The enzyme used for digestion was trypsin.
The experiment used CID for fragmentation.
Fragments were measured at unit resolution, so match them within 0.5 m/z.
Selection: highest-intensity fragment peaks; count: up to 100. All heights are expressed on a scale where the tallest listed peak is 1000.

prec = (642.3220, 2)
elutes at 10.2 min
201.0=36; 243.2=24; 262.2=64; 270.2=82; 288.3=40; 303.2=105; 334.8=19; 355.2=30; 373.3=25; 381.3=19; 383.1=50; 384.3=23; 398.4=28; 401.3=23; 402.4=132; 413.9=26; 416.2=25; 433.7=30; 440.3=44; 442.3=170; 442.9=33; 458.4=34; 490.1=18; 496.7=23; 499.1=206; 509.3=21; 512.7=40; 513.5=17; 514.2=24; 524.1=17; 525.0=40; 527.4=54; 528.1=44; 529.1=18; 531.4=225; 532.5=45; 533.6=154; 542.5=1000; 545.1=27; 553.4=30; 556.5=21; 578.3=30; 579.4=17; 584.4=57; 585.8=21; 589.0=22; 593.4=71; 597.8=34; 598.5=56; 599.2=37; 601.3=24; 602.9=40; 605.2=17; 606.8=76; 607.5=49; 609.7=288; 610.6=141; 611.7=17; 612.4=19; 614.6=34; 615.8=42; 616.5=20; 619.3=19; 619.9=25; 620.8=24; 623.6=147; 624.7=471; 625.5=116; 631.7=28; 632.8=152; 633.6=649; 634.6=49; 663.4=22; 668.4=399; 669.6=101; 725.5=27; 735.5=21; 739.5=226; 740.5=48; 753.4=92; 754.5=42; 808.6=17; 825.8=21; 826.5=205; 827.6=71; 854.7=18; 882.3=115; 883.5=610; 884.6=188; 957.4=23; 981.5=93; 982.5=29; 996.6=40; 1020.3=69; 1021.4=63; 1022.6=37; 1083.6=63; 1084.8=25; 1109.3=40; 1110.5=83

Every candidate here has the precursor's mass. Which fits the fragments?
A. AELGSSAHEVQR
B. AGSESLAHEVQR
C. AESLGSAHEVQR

Best fit: C

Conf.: 99%
Ion assignments: 303.2: y2 | 402.4: y3 | 531.4: y4 | 668.4: y5 | 739.5: y6 | 826.5: y7 | 883.5: y8 | 996.6: y9 | 499.1: y9(2+) | 1083.6: y10 | 542.5: y10(2+) | 288.3: b3 | 401.3: b4 | 458.4: b5 | 753.4: b8 | 882.3: b9 | 981.5: b10 | 533.6: y10-H2O(2+) | 270.2: b3-H2O | 440.3: b5-H2O | 527.4: b6-H2O | 735.5: b8-H2O | 373.3: a4 | 725.5: a8 | 633.6: precursor-H2O(2+) | 532.5: y4 iso1 | 669.6: y5 iso1 | 740.5: y6 iso1 | 754.5: b8 iso1 | 827.6: y7 iso1 | 884.6: y8 iso1 | 982.5: b10 iso1